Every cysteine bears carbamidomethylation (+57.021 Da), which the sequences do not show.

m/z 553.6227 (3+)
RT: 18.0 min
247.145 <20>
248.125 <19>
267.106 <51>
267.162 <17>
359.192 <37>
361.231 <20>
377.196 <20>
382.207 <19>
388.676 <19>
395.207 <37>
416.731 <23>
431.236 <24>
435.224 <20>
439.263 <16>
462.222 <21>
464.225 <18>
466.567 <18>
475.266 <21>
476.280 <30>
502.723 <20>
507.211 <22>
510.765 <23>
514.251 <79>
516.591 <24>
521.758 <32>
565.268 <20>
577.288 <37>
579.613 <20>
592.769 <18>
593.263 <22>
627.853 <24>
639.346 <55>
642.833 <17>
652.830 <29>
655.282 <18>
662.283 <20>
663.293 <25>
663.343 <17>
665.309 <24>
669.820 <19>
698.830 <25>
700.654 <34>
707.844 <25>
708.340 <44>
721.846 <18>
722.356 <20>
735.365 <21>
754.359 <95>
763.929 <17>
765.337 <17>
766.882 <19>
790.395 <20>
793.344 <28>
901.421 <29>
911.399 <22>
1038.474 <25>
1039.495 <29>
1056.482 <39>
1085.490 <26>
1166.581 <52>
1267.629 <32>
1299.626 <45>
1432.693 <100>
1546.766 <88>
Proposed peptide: IIEHKHFDYVETK
Confidence: 0.99
PTMs: none
Formula: C77H115N19O22
Share of listed intensity explained: 32%
Cleavages seen: 8 of 12
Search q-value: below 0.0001
Residues the ladder does not order: E3-H4, E11-K13
Labelled peaks: 247.15 = b4^2, 359.19 = y3-H2O, 377.20 = y3, 475.27 = b4-H2O, 476.28 = y4, 507.21 = int DYVE, 510.77 = b8^2, 639.35 = y5, 707.84 = y11-H2O^2, 708.34 = y11-NH3^2, 754.36 = y6, 901.42 = y7, 1038.47 = y8, 1166.58 = y9, 1432.69 = y11

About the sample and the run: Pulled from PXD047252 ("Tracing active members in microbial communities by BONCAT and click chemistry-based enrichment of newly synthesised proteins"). The study's record names Saccharomyces cerevisiae and Escherichia coli str. K-12 substr. W3110. Sample details: extract: newly synthesised protein eluate (amino acid-blocked streptavidin beads). Peptides were produced with trypsin as the protease. The instrument used was Bruker Daltonics timsTOF series.